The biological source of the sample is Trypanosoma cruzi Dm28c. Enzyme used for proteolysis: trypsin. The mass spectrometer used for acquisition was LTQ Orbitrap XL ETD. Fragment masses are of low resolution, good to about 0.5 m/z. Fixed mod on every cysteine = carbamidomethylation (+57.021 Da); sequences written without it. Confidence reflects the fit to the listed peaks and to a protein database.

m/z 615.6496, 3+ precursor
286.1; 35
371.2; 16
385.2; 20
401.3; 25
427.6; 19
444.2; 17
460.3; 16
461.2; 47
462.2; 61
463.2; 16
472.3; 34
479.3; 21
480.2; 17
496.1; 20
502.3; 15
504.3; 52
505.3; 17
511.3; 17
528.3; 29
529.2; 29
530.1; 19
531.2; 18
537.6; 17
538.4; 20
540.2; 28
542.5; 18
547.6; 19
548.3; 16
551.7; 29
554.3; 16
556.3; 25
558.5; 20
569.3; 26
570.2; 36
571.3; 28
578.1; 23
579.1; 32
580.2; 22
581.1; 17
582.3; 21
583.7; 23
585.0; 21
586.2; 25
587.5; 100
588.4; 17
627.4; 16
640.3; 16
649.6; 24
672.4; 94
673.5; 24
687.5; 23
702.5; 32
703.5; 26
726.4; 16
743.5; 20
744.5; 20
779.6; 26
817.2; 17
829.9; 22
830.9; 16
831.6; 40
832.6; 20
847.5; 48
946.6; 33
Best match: DATNDKVTEQAAEAILR (confidence 0.90)
Elemental formula: C76H129N23O30
Theoretical neutral mass: 1843.9276 Da
Organism: Trypanosoma cruzi
Stretches of unproven order: D1-A2, T3-Q10, A12-E13, I15-R17
Annotation: 587.5 is b11++; 672.4 is y6; 472.3 is y4; 551.7 is b10++ or y10++; 779.6 is b15++ or y14++; 401.3 is y3; 673.5 is y6 13C; 687.5 is b13++; 829.9 is y15++; 743.5 is y7; 726.4 is b7-H2O or y7-NH3